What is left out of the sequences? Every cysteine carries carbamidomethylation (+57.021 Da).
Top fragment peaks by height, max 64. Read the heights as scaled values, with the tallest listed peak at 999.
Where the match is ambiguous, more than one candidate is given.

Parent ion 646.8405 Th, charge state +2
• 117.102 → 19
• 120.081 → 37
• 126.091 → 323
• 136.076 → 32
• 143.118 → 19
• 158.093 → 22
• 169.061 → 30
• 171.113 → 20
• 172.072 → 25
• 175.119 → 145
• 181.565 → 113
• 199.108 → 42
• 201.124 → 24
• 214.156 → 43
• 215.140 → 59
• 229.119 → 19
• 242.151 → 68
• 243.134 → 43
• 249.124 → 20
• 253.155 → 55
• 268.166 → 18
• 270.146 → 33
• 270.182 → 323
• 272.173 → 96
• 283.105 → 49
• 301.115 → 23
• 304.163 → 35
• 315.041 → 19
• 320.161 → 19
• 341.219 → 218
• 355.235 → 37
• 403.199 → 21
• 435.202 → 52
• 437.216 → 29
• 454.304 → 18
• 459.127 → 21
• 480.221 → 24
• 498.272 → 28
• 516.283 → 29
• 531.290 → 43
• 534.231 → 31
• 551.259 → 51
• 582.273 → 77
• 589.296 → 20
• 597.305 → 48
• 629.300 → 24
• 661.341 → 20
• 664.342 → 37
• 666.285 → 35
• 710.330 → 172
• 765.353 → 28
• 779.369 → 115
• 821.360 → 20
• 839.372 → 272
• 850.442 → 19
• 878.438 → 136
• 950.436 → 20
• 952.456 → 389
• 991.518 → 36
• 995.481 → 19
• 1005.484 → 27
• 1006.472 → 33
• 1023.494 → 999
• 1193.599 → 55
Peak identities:
y1 +R	175.12
y2 +E	304.16
y3 +M	435.20
y4 +F	582.27
y5 +Q	710.33
y6 +E	839.37
y7 +L	952.46
y8 +A	1023.49
y9 +K(ac)	1193.60
y9²⁺	597.31
b2 +VK(ac)	270.18
b3 +A	341.22
b4 +L	454.30
y1-NH3	158.09
y6-H2O	821.36
y8-H2O	1005.48
y8-NH3	1006.47
b2-NH3	253.16
int(K(ac)A-CO)	214.16
int(LE-CO)	215.14
int(K(ac)A)	242.15
int(LE)	243.13
int(K(ac)AL)	355.24
Imm-F	120.08
Imm-K(ac)-NH3	126.09
Imm-K(ac)	143.12
Call: VK(ac)ALEQFMER (0.99)
Mods: acetylation on K2
Elemental formula: C57H93N15O17S
Mass error: +5.4 ppm
Matched intensity: 72%
Bond coverage: 9 of 9
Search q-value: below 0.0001
From protein: Nucleoporin NUP84 (NUP84, P52891)
Precursor neutral mass: 1291.666 Da
Stretches of unproven order: none

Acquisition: Taxonomy: Saccharomyces cerevisiae. Recorded for this sample: material: cells; medium: medium lacking leucine and uracil. The digest was prepared with trypsin. Instrument: Orbitrap Eclipse; fragmentation: HCD.